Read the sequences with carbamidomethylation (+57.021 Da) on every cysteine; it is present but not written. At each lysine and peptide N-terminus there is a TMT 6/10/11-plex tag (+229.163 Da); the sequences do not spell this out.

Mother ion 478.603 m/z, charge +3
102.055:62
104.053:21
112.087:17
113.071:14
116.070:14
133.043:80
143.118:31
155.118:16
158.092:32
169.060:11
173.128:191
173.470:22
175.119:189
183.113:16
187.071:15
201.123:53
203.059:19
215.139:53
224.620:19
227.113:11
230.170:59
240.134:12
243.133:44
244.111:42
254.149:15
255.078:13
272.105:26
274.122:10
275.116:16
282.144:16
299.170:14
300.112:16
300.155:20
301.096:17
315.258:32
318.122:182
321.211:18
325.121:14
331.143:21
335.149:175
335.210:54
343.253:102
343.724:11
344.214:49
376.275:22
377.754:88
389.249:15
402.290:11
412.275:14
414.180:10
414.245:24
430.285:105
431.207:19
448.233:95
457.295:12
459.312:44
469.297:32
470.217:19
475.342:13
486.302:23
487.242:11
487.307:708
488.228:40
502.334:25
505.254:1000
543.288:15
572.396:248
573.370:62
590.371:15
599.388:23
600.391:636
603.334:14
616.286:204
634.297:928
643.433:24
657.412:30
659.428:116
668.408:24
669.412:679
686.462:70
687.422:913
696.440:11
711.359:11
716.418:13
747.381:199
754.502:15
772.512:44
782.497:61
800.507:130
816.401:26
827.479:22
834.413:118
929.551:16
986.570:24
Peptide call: LSGLSLEGLCR - 99%
Modified residues: only the fixed ones
Elemental formula: C58[13C]4H109N16[15N]O19S
Explained intensity: 88%
Cleavages seen: 10 of 10
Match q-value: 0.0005
From protein: Large ribosomal subunit protein uL11m (CTHT_0031410, G0S4L3)
Position in protein: 132-142
Protein's organism: Chaetomium thermophilum
Stretches of unproven order: none
Interpreted peaks:
  175.119 y1 +R
  335.149 y2 +C
  448.233 y3 +L
  224.620 y3++
  505.254 y4 +G
  634.297 y5 +E
  747.381 y6 +L
  834.413 y7 +S
  343.253 b1 +L
  430.285 b2 +S
  487.307 b3 +G
  600.391 b4 +L
  687.422 b5 +S
  800.507 b6 +L
  929.551 b7 +E
  986.570 b8 +G
  158.092 y1-NH3
  318.122 y2-NH3
  431.207 y3-NH3
  487.242 y4-H2O
  488.228 y4-NH3
  616.286 y5-H2O
  816.401 y7-H2O
  412.275 b2-H2O
  469.297 b3-H2O
  669.412 b5-H2O
  782.497 b6-H2O
  315.258 a1
  402.290 a2
  459.312 a3
  572.396 a4
  659.428 a5
  772.512 a6
  169.060 int. EG-H2O
  173.128 int. LS-CO
  183.113 int. LS-H2O
  187.071 int. EG
  201.123 int. LS
  215.139 int. LE-CO
  243.133 int. LE
  274.122 int. LC
  282.144 int. LEG-H2O
  300.155 int. LEG
  331.143 int. GLC
  102.055 immonium E
  112.087 immonium R-NH3
  133.043 immonium C(cam)
  230.170 whole tag

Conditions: In terms of species, the sample is from Thermochaetoides thermophila. Conditions of this sample: strain: CGMCC 3.17990; material: mycelium; medium: CCM medium; time: 3 days growth; temperature: 30, 50 and 55 °C mixed in one TMT set; fraction: 2. The enzyme used for digestion was trypsin. Precursors were fragmented using HCD; instrument: Q Exactive Plus.